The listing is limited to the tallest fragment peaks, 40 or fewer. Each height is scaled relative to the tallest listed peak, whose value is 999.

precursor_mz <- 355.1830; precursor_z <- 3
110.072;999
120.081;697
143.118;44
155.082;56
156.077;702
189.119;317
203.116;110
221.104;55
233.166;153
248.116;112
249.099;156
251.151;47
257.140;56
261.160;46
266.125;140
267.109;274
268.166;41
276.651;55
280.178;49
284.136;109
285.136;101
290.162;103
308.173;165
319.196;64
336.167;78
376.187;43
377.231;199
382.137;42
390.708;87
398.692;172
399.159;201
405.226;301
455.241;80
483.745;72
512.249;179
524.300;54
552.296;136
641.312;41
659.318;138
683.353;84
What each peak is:
mz,ion
156.077,y1 +H
284.136,y2 +Q
399.159,y3 +D
512.249,y4 +I
659.318,y5 +F
398.692,y6++ +H
483.745,y8++ +GL
155.082,b2 +PG
268.166,b3 +L
405.226,b4 +H
203.116,b4++
552.296,b5 +F
276.651,b5++
390.708,b7++ +ID
266.125,y2-H2O
267.109,y2-NH3
382.137,y3-NH3
248.116,y4-NH3++
641.312,y5-H2O
377.231,a4
524.300,a5
233.166,int FI-CO
251.151,int LH
257.140,int HF-CO
261.160,int FI
285.136,int HF
308.173,int GLH
376.187,int FID
455.241,int GLHF
110.072,imm H
120.081,imm F
Assignment: PGLHFIDQH
Probability correct: 0.99
Not ruled out: none
Error: +2.3 ppm
From protein: Apoptosis-associated speck-like protein containing a CARD (PYCARD, Q9ULZ3)
Location: 110-118
Observed mass: 1062.527 Da

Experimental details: Species of origin: Homo sapiens. For these spectra the fragmentation method was HCD.